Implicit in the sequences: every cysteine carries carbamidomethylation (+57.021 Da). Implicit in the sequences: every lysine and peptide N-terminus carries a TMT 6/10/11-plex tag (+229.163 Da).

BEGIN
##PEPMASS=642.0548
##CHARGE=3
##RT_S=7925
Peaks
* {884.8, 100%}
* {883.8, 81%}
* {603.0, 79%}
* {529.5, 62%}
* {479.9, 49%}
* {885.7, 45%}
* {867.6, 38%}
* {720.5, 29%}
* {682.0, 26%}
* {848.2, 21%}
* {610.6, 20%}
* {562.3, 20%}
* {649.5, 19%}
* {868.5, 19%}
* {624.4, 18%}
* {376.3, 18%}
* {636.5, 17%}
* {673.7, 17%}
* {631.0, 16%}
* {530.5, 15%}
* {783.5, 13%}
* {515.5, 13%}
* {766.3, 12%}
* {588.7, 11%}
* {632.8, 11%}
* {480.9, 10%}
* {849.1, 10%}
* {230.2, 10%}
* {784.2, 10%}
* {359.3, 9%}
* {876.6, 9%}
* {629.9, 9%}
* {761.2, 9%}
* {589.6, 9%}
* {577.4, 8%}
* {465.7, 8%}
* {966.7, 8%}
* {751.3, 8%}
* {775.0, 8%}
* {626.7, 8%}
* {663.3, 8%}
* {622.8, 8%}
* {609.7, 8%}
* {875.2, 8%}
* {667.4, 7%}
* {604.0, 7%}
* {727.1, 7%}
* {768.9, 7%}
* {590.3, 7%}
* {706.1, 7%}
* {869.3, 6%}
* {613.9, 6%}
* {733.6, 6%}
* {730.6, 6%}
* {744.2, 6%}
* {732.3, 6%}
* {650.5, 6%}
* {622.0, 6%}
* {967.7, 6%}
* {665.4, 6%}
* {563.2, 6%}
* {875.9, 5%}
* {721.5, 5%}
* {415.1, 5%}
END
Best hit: ELKEVFASWK
Probability: 99%
Calculated monoisotopic mass: 1923.1438 Da; Error: -0.6 ppm; Backbone bonds with an ion: 8 of 9; Protein: Ras GTPase-activating protein nGAP (RASAL2, Q9UJF2); Species: Homo sapiens; Precursor neutral mass: 1923.143 Da; Order not shown by the fragments: K3-E4
Explained peaks:
359.3	b1+
376.3	y1+
479.9	b4++
529.5	b5++
603.0	b6++
636.5	parent-H2O+++
649.5	y3+
650.5	y3+ isotope
682.0	b8++
720.5	y4+
721.5	y4+ isotope
727.1	y8++
783.5	y9++
867.6	y5+
868.5	y5+ isotope
966.7	y6+
967.7	y6+ isotope

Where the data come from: The sample originates from Homo sapiens. Protease for the digest: trypsin. Fragmentation by CID; spectra measured on Orbitrap Fusion. Fragment masses are of low resolution, good to about 0.5 m/z.